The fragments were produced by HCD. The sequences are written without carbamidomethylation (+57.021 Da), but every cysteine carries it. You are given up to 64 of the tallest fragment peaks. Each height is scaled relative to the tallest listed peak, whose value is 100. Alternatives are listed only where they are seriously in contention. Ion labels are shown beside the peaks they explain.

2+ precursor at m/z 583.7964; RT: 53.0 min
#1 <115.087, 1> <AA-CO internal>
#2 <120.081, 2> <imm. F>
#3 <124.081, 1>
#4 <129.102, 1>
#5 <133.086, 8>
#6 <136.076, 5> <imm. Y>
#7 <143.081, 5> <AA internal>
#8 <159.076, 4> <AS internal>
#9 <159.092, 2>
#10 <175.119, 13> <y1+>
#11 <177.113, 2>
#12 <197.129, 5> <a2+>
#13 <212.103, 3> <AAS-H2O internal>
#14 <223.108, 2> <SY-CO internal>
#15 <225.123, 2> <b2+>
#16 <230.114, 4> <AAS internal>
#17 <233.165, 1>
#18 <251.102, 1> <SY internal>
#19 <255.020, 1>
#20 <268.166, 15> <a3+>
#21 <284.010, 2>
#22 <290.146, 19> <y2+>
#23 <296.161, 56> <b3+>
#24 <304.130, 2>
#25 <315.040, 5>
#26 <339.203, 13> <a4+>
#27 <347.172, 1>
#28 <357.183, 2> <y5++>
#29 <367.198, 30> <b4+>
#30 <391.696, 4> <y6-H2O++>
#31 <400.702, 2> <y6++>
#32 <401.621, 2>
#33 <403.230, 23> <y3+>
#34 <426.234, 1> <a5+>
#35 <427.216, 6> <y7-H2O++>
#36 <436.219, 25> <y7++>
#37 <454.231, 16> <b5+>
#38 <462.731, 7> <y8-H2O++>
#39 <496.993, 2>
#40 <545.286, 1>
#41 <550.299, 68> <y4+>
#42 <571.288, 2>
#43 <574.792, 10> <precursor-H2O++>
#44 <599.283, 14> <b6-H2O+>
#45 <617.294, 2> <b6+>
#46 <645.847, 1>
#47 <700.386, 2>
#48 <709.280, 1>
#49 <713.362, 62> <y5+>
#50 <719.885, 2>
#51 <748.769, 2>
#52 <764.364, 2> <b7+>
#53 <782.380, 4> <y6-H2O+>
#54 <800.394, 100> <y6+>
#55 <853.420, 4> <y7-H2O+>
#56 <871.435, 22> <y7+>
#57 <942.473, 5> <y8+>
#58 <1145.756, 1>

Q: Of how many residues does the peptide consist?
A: 10 residues long.

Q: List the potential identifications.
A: [Gln->pyro-Glu]-QLAASYFIDR [near certain]

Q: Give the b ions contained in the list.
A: b2, b3, b4, b5, b6 and b7.

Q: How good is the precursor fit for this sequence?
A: Taking 583.7957 as the calculated m/z, the error equals +1.3 ppm.

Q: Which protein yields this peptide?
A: BMP/retinoic acid-inducible neural-specific protein 2 (BRINP2, Q9C0B6), residues 196 to 205 (not unique: other genes encoding it, 1).

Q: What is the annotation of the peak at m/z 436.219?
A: m/z 436.219 is identified as y7++, representing the last 7 residues (ASYFIDR), charge 2+.